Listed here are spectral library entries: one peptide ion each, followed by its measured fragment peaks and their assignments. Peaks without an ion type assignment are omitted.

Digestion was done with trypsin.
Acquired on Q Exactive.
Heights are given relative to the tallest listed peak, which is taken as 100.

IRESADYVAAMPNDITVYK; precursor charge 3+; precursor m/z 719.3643
104.054	20% (imm M)
127.087	5% (b2-NH3(2+))
129.103	16% (y1-H2O)
130.086	7% (y1-NH3)
136.076	48% (imm Y)
147.113	8% (y1)
171.113	5% (VA internal)
173.129	7% (TV-CO internal)
201.123	6% (TV internal)
212.103	8% (PN internal)
253.167	5% (b2-NH3)
310.178	15% (y2)
314.208	6% (ITV internal)
327.131	39% (PND internal)
440.215	15% (PNDI internal)
510.293	13% (y4)
541.263	8% (PNDIT internal)
640.327	3% (PNDITV internal)
672.332	68% (b6)
835.398	100% (b7)
934.465	34% (b8)
949.501	48% (y8)
1005.502	21% (b9)
1048.550	25% (a10)
1076.538	36% (b10)
Reliability: very strong, 99%

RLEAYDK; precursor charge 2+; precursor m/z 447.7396
112.087	11% (imm R-NH3)
129.103	67% (y1-H2O)
130.087	65% (y1-NH3)
136.076	100% (imm Y)
147.113	48% (y1)
262.141	20% (y2)
371.241	11% (a3)
382.211	12% (b3-NH3)
399.237	42% (b3)
442.278	16% (a4)
453.246	9% (b4-NH3)
470.276	60% (b4)
605.344	54% (a5)
633.337	23% (b5)
731.337	12% (b6-NH3)
748.364	47% (b6)
894.473	23% (precursor)
Reliability: very strong, 99%